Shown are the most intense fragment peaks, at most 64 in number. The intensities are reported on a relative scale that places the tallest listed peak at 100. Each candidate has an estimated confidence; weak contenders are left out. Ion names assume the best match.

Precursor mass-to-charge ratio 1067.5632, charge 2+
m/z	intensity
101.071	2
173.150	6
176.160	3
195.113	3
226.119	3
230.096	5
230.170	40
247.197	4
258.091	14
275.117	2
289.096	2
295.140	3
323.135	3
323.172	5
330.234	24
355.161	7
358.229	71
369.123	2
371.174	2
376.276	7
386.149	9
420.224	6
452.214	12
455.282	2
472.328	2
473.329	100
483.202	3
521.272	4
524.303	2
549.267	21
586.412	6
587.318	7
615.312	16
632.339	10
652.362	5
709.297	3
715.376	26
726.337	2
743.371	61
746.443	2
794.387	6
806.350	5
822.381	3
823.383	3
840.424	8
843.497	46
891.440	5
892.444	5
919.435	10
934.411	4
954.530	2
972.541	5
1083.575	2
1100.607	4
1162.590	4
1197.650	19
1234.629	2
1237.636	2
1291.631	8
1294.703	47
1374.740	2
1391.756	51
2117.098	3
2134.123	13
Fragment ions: 376.276 -> y1 +K[TMT6plex], 473.329 -> y2 +P, 586.412 -> y3 +I, 746.443 -> y4 +C[Carbamidomethyl], 843.497 -> y5 +P, 972.541 -> y6 +E, 1100.607 -> y7 +Q, 1197.650 -> y8 +P, 1294.703 -> y9 +P, 1391.756 -> y10 +P, 358.229 -> b1 +[TMT6plex]-Q, 455.282 -> b2 +P, 615.312 -> b3 +C[Carbamidomethyl], 743.371 -> b4 +Q, 840.424 -> b5 +P, 1162.590 -> b8 +PPQ, 1291.631 -> b9 +E, 954.530 -> y6-H2O, 1083.575 -> y7-NH3, 1374.740 -> y10-NH3, 726.337 -> b4-NH3, 330.234 -> a1, 587.318 -> a3, 715.376 -> a4, 2134.123 -> precursor, 195.113 -> internal PP, 226.119 -> internal QP, 230.096 -> internal PC[Carbamidomethyl]-CO, 258.091 -> internal PC[Carbamidomethyl], 289.096 -> internal C[Carbamidomethyl]Q, 323.172 -> internal QPP, 355.161 -> internal PQE, 371.174 -> internal PC[Carbamidomethyl]I, 386.149 -> internal PC[Carbamidomethyl]Q, 420.224 -> internal QPPP, 452.214 -> internal PPQE, 483.202 -> internal PC[Carbamidomethyl]QP, 549.267 -> internal PPPQE, 709.297 -> internal PPQEPC[Carbamidomethyl], 101.071 -> imm Q, 230.170 -> cleaved tag
Candidates: {"[TMT6plex]-QPC[Carbamidomethyl]QPPPQEPC[Carbamidomethyl]IPK[TMT6plex]": "99%"}
Chemical formula: C88[13C]8H154N22[15N]2O26S2 | Monoisotopic mass: 2133.1117 Da | Precursor error: +0.1 ppm | Backbone bonds with an ion: 13 of 13 | Order not shown by the fragments: none

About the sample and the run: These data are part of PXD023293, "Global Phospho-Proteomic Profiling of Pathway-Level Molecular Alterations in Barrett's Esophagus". Source organism: Homo sapiens. Experimental condition: material: esophageal biopsy; multiplexed: Barrett's esophagus, paired adjacent normal and non-Barrett's control biopsies. For digestion, trypsin was used. MS instrument: Q Exactive HF-X. Fragments with a clear isotope pattern were recalculated as singly charged ions.